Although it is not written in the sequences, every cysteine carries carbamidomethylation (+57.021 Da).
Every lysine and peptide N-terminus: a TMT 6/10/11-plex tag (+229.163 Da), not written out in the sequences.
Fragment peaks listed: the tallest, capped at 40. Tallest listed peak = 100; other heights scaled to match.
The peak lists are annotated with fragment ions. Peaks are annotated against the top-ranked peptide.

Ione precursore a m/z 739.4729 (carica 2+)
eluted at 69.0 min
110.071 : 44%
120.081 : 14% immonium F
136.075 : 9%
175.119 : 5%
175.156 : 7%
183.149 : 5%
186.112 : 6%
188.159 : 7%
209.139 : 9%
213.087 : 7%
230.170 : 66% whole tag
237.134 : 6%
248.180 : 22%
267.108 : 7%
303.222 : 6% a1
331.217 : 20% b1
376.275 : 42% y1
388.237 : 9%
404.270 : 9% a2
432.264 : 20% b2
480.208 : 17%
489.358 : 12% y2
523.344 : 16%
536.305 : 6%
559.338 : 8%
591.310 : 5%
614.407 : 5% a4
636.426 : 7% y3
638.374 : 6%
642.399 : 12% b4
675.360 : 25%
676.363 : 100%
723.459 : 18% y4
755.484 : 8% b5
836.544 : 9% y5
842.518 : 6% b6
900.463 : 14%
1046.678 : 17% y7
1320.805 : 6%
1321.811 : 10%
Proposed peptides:
1. TTPLLSFLK (prob. 0.99)
Modifications: only the fixed ones; Precursor mass error: -0.6 ppm; Intensity explained: 43%; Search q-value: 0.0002; From protein: Regulator of nonsense transcripts 3B (UPF3B, Q9BZI7); Residues: 197-205; Observed mass: 1476.931 Da

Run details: Proteolysis was carried out with trypsin.